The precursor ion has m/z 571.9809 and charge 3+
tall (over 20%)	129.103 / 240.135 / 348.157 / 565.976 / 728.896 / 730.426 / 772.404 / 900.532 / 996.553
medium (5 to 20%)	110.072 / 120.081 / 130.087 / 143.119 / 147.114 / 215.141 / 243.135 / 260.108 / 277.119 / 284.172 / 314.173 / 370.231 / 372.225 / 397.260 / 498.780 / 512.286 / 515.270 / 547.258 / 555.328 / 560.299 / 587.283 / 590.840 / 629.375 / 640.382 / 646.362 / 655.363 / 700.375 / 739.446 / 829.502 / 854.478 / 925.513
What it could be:
#1 EKFEAIAADVKDLHK [99%]
Modifications: none
Elemental formula: C77H124N20O24
Mass error: +6.5 ppm
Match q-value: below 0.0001
Source protein: Protein translocase subunit SecA (secA, A0A4P6HRF0)
Protein positions: 415-429
Neutral mass: 1712.921 Da
Order taken from the database: E1-K2
Fragment ions: 110.072 H immonium, 120.081 F immonium, 129.103 y1-H2O, 130.087 y1-NH3, 147.114 y1, 240.135 b2-H2O, 277.119 internal-FE, 284.172 y2, 348.157 internal-FEA, 370.231 y6^2, 397.260 y3, 498.780 y9^2, 512.286 y4, 555.328 y10^2, 565.976 p-H2O^3, 587.283 b5-H2O, 590.840 y11^2, 640.382 y5, 646.362 y12-H2O^2, 655.363 y12^2, 700.375 b6-H2O, 728.896 y13^2, 739.446 y6, 854.478 y7, 925.513 y8, 996.553 y9
Probably mixed in: IEAVTGVNALR/2 at m/z 571.83, with 243.135 b2, 314.173 b3, 629.375 y6, 730.426 y7, 900.532 y9

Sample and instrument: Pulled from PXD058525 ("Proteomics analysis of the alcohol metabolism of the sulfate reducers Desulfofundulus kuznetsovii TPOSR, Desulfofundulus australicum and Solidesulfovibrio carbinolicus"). Experimental condition: material: cells; genotype: wild type; treatment: electron donor: methanol; dose: 20 mM; medium: sulfate basal medium with cobalt and vitamin B12; time: mid-exponential phase. Digestion: trypsin. Mass spectrometer Orbitrap Exploris 480, fragmentation HCD.